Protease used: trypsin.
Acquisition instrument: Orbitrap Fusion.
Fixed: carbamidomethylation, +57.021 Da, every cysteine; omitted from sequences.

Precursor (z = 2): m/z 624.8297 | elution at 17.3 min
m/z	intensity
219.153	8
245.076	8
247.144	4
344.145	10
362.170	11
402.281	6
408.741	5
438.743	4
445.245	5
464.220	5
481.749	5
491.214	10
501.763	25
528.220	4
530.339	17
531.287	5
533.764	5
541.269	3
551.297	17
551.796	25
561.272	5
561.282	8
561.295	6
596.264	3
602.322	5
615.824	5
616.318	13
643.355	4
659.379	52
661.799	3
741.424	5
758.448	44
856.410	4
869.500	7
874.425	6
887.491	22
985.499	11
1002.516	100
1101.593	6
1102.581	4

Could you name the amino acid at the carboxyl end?
Lysine, written K.

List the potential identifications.
FVDEVEQVRK
Confidence: 0.99

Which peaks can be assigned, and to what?
| m/z | ion |
|---|---|
| 245.076 | DE internal |
| 247.144 | b2+ |
| 344.145 | VDE internal |
| 362.170 | b3+ |
| 402.281 | y3+ |
| 491.214 | b4+ |
| 501.763 | y8++ |
| 530.339 | y4+ |
| 551.297 | y9++ |
| 615.824 | parent-H2O++ |
| 616.318 | parent-NH3++ |
| 659.379 | y5+ |
| 741.424 | y6-NH3+ |
| 758.448 | y6+ |
| 887.491 | y7+ |
| 985.499 | y8-NH3+ |
| 1002.516 | y8+ |
| 1101.593 | y9+ |

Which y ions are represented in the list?
y3, y4, y5, y6, y7, y8 and y9.

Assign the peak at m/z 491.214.
That peak, m/z 491.214, is b4+: the first 4 residues (FVDE), charge 1+.

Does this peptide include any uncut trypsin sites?
Yes, 1: after R9.